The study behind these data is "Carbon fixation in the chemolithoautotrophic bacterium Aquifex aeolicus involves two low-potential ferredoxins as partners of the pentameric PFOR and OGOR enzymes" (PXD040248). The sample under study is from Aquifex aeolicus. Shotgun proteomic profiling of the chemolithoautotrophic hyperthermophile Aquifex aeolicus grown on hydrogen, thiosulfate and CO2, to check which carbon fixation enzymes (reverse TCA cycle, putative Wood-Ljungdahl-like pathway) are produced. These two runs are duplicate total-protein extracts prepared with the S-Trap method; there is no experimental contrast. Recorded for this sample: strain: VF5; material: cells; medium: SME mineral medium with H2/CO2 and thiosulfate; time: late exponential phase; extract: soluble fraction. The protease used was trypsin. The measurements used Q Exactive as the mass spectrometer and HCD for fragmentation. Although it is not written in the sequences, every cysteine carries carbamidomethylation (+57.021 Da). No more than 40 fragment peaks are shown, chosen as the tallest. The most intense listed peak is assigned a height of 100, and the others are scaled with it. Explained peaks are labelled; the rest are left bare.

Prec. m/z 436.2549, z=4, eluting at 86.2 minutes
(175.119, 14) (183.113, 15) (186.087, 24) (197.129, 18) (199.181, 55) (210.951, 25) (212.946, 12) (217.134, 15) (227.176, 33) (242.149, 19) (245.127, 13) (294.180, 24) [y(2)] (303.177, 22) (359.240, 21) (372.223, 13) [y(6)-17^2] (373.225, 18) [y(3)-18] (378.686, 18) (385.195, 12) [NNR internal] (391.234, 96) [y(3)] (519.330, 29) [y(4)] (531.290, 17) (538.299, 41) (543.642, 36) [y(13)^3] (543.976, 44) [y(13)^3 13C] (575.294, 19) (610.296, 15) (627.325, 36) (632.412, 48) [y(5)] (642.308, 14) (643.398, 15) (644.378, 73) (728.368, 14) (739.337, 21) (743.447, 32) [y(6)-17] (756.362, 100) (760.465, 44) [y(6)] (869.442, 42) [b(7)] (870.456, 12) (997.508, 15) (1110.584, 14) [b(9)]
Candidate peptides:
- INNRLEEIQLKPFK | 99%
Calculated mass: 1740.9887 Da
Mass error: +1.1 ppm
Matched intensity: 39%
Bonds covered: 7 of 13
Protein: Pyruvate carboxylase c-terminal domain (pycA, O67484)
Location: 537-550
Taxon: Aquifex aeolicus
Observed mass: 1740.990 Da